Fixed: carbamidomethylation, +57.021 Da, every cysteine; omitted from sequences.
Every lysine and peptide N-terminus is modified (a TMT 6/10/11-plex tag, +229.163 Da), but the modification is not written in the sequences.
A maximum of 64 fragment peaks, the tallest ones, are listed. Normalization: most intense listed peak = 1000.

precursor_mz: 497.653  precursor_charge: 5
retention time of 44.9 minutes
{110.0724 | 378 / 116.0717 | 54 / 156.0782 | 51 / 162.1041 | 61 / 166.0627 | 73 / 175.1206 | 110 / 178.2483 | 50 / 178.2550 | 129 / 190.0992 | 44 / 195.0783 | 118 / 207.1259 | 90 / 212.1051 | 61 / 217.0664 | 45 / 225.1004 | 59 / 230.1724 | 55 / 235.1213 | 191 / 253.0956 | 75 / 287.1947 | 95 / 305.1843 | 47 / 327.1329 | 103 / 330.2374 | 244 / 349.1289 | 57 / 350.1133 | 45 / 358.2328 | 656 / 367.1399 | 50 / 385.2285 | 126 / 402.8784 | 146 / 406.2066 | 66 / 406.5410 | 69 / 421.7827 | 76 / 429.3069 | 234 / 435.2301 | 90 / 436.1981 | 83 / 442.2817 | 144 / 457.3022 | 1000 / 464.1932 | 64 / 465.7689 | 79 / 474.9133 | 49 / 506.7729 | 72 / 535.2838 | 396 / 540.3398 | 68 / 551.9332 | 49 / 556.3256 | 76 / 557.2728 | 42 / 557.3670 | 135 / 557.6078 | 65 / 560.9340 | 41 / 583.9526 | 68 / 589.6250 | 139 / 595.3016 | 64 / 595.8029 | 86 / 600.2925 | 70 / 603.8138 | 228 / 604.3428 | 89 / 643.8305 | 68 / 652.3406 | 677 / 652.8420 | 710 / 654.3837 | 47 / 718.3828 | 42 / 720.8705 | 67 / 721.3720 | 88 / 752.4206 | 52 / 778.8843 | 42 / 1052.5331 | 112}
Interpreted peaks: Imm-H at 110.0724; y1 at 175.1206; HP-28 internal at 207.1259; NP internal at 212.1051; DH-28 internal at 225.1004; intact tag at 230.1724; HP internal at 235.1213; DH internal at 253.0956; b1 at 287.1947; PND internal at 327.1329; a2 at 330.2374; b2 at 358.2328; NDH internal at 367.1399; y7^2 at 385.2285; y12^3 at 402.8784; a3 at 429.3069; y13^3 at 435.2301; y4 at 442.2817; b3 at 457.3022; PNDH internal at 464.1932; y10^2 at 506.7729; y11^2 at 535.2838; b4-64 at 540.3398; y5 at 556.3256; y16^3 at 557.2728; y16^3 M+1 at 557.6078; y17^3 at 589.6250; y12-17^2 at 595.3016; y12-17^2 M+1 at 595.8029; y12^2 at 603.8138; b4 at 604.3428; y13-17^2 at 643.8305; y13^2 at 652.3406; y13^2 M+1 at 652.8420; b5-64 at 654.3837; b5 at 718.3828; y14^2 at 720.8705; y14^2 M+1 at 721.3720; y7-17 at 752.4206; y11-17 at 1052.5331
ID: GAVM(ox)NPNDHPHGGGEGRNPIGR (confidence 0.99)
PTMs: oxidation on M4
Monoisotopic mass: 2483.2039 Da
Intensity explained: 82%
Cleavages seen: 15 of 21
Protein match: Large ribosomal subunit protein uL2 (rplB, B8G1W9)
Protein positions: 222-243
Observed mass: 2483.229 Da
Order taken from the database: N7-D8, G13-E15, G16-R17, P19-G21

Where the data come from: Source organism: Desulfitobacterium hafniense DCB-2. Sample details: strain: DCB-2; material: cells; extract: OFF-Gel peptide fraction; fraction: 10. Digestion enzyme: trypsin. Data were collected with HCD fragmentation on Orbitrap Fusion Lumos.